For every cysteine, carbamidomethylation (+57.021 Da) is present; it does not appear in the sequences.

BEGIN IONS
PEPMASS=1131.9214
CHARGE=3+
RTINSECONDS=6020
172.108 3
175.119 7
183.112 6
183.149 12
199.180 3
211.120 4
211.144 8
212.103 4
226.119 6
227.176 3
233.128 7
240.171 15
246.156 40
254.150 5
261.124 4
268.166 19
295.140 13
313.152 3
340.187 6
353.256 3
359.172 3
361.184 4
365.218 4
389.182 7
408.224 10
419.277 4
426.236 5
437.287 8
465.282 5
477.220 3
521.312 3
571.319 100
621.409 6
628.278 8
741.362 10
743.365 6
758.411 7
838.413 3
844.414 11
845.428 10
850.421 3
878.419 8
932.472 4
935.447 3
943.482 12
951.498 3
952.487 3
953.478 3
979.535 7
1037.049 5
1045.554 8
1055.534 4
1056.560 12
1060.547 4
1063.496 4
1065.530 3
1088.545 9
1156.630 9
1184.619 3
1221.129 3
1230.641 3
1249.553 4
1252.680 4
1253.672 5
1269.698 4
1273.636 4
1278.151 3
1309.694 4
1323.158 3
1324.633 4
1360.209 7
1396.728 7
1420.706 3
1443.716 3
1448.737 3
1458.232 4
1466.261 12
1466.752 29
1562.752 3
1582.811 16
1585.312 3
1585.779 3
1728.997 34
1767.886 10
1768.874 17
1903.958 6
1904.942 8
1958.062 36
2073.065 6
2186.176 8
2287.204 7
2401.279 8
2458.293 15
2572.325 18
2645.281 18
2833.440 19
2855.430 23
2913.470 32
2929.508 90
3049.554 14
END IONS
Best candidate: ISAPGIPLPLECQLHGQGESGPVLVTGDPIDAR (99%)
PTMs: only the fixed ones
Monoisotopic mass: 3392.7398 Da
Precursor error: +0.7 ppm
Matched intensity: 38%
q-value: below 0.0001
Stretches of unproven order: I1-G5, P7-L8, P9-L14, G16-Q17, G18-E19, P22-V23, G27-D28, P29-I30
Labelled peaks:
175.12  y1
183.11  b2-18
226.12  APG internal
246.16  y2
254.15  b3-18
268.17  PGI internal
313.15  SAPG internal
340.19  PLE internal
361.18  y3
365.22  PGIP internal
408.22  b5-18
426.24  b5
521.31  b6-18
571.32  y5
628.28  PLECQ internal
741.36  PLECQL internal
743.37  y7
844.41  y8
943.48  y9
1056.56  y10
1230.64  b12-18
1252.68  y12
1309.69  y13
1323.16  y25^2
1396.73  y14
1582.81  y16
1767.89  y18
1904.94  y19
2645.28  y25
2855.43  y27

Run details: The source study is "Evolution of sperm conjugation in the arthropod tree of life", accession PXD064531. The protease here was trypsin. Mass spectrometer used: Orbitrap Fusion Lumos.